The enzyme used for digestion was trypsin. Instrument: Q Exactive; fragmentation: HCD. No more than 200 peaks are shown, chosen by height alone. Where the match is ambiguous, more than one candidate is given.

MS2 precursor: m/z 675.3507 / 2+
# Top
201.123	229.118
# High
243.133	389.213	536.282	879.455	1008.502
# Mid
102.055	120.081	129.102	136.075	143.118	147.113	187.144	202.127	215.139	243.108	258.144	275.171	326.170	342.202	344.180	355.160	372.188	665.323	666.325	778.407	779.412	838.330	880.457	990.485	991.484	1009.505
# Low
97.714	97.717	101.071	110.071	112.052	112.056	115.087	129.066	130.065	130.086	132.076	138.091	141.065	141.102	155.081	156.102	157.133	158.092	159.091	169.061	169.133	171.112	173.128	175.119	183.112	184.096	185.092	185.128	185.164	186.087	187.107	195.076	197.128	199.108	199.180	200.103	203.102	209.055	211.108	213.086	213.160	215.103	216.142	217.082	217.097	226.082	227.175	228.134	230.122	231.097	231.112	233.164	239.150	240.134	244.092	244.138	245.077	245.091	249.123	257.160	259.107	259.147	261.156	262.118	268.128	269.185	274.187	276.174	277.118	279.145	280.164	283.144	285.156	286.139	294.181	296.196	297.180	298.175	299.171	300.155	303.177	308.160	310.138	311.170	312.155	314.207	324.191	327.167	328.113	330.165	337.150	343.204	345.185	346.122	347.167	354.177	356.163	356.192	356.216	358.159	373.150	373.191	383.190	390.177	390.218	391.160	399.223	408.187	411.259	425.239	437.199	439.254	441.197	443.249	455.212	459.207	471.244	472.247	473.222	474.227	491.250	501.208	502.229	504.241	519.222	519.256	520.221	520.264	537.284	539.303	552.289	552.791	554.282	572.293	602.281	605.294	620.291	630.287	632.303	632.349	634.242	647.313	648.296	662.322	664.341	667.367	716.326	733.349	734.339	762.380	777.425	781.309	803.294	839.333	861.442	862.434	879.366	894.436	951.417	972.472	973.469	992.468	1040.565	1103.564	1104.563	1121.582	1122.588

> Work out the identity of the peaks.
101.071 Imm-Q, 102.055 Imm-E, 120.081 Imm-F, 129.102 y1-H2O, 130.086 y1-NH3, 147.113 y1, 187.144 int(TI-CO), 197.128 int(TI-H2O), 199.180 int(LI-CO), 201.123 a2, 202.127 a2+i, 203.102 int(ET-CO), 211.108 b2-H2O, 213.086 int(ET-H2O), 215.139 int(TI), 216.142 int(TI)+i, 227.175 int(LI), 229.118 b2, 230.122 b2+i, 231.097 int(ET), 243.108 int(NQ), 243.133 int(IE), 244.138 int(IE)+i, 249.123 int(EF-CO), 257.160 y2-H2O, 258.144 y2-NH3, 259.107 int(EF-H2O), 259.147 y2-NH3+i, 262.118 int(FN), 275.171 y2, 276.174 y2+i, 277.118 int(EF), 314.207 a3, 324.191 b3-H2O, 326.170 int(IET-H2O), 342.202 b3, 343.204 b3+i, 344.180 int(IET), 345.185 int(IET)+i, 356.216 int(LIE), 372.188 y3-NH3, 373.150 int(EFN-H2O), 373.191 y3-NH3+i, 389.213 y3, 390.177 int(FNQ), 390.218 y3+i, 391.160 int(EFN), 443.249 a4, 471.244 b4, 472.247 b4+i, 473.222 int(ETIE), 474.227 int(ETIE)+i, 491.250 int(TIEF), 504.241 int(IEFN), 519.222 int(EFNQ), 519.256 y4-NH3, 520.221 int(EFNQ)+i, 520.264 y4-NH3+i, 536.282 y4, 537.284 y4+i, 552.289 y9-H2O(2+), 552.791 y9-H2O(2+)+i, 554.282 b5-H2O, 572.293 b5, 647.313 y5-H2O, 648.296 y5-NH3, 665.323 y5, 666.325 y5+i, 667.367 b6-H2O, 778.407 y6, 779.412 y6+i, 861.442 y7-H2O, 862.434 y7-NH3, 879.455 y7, 880.457 y7+i, 990.485 y8-H2O, 991.484 y8-H2O+i, 1008.502 y8, 1009.505 y8+i, 1103.564 y9-H2O, 1104.563 y9-H2O+i, 1121.582 y9, 1122.588 y9+i

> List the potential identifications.
1. DLIETIEFNQK (confidence 0.99)
Another precursor seems to contribute: LDLGLGFDGDGDR [z=2] - 175.119 y1, 347.167 y3, 399.223 b4, 634.242 y6, 781.309 y7, 838.330 y8, 951.417 y9